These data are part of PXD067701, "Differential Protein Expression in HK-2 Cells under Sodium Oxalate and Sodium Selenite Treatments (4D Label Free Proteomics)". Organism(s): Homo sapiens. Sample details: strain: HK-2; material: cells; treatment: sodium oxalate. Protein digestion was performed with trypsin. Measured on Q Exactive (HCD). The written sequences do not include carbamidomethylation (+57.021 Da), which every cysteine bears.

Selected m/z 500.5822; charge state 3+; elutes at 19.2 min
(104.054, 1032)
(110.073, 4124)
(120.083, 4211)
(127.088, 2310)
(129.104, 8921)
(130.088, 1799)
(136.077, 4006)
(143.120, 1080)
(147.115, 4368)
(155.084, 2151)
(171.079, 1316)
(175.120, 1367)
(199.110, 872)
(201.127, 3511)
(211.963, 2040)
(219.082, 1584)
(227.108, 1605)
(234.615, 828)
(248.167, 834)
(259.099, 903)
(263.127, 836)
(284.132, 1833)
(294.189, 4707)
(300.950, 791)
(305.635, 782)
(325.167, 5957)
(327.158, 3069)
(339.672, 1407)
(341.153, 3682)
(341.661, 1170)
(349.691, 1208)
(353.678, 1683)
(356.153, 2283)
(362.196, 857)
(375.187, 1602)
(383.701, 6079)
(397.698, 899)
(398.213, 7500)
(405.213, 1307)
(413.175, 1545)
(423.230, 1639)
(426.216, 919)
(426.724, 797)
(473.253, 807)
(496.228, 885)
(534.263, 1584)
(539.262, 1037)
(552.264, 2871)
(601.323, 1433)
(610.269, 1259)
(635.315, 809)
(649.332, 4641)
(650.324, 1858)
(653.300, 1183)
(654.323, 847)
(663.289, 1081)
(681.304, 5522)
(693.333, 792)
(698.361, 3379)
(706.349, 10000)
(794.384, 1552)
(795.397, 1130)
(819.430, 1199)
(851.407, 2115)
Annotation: 147.115: y1, 294.189: y2, 423.230: y3, 552.264: y4, 649.332: y5, 325.167: y5(2+), 706.349: y6, 353.678: y6(2+), 819.430: y7, 496.228: b4, 610.269: b6, 305.635: b6(2+), 681.304: b7, 341.153: b7(2+), 794.384: b8, 397.698: b8(2+), 851.407: b9, 426.216: b9(2+), 539.262: b11(2+), 129.104: y1-18, 130.088: y1-17, 405.213: y3-18, 534.263: y4-18, 227.108: b2-17, 171.079: b3-18(2+), 663.289: b7-18, 127.088: int. GP-28, 155.084: int. GP, 413.175: int. GPEE, 110.073: immonium H, 120.083: immonium F
Matches:
1) DKDHGGALGPEEFK [0.99]
Chemical formula: C65H98N18O23 | Explained intensity: 59% | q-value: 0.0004 | Species: Homo sapiens | Observed mass: 1498.725 Da